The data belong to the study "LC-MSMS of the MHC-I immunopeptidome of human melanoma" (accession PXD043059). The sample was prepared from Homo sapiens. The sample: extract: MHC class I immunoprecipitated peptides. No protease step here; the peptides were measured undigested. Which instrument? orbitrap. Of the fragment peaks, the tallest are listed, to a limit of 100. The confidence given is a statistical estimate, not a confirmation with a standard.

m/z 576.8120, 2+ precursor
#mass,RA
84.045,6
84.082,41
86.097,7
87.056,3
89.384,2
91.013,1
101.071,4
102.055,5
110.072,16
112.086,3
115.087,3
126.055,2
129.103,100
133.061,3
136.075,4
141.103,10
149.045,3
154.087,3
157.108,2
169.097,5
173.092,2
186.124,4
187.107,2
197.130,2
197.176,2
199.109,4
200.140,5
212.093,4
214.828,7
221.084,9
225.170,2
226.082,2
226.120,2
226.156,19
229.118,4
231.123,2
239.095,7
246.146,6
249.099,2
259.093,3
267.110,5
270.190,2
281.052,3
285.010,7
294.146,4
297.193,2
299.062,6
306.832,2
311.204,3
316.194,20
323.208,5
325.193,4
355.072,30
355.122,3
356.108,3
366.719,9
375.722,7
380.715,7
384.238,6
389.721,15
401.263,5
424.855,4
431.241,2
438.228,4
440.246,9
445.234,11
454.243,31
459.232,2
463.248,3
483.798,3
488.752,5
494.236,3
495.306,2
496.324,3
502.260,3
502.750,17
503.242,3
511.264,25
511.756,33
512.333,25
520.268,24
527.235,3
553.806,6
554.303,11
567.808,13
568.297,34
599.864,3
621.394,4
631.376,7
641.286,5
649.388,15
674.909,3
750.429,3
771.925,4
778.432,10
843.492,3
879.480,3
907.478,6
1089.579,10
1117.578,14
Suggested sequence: RLNKHEENL
Conf.: 0.99
Theoretical neutral mass: 1151.6047 Da
Precursor mass error: +4.1 ppm
Matched intensity: 43%
Backbone bonds with an ion: 7 of 8
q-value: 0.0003
Stretches of unproven order: R1-L2
Peak identities: immonium E-18 = 84.05, immonium K-17 = 84.08, immonium L/I = 86.10, immonium N = 87.06, immonium E = 102.06, immonium H = 110.07, immonium R-17 = 112.09, y2-17 = 229.12, y2 = 246.15, b2 = 270.19, b5-18(2+) = 316.19, b5(2+) = 325.19, b6-18(2+) = 380.72, b3 = 384.24, b6(2+) = 389.72, b7-18(2+) = 445.23, b7(2+) = 454.24, b4-17 = 495.31, b8-18(2+) = 502.26, b8-17(2+) = 502.75, b8(2+) = 511.26, b4 = 512.33, p-18(2+) = 567.81, p-17(2+) = 568.30, a5 = 621.39, b5-18 = 631.38, y5 = 641.29, b5 = 649.39, b6 = 778.43, a7 = 879.48, b7 = 907.48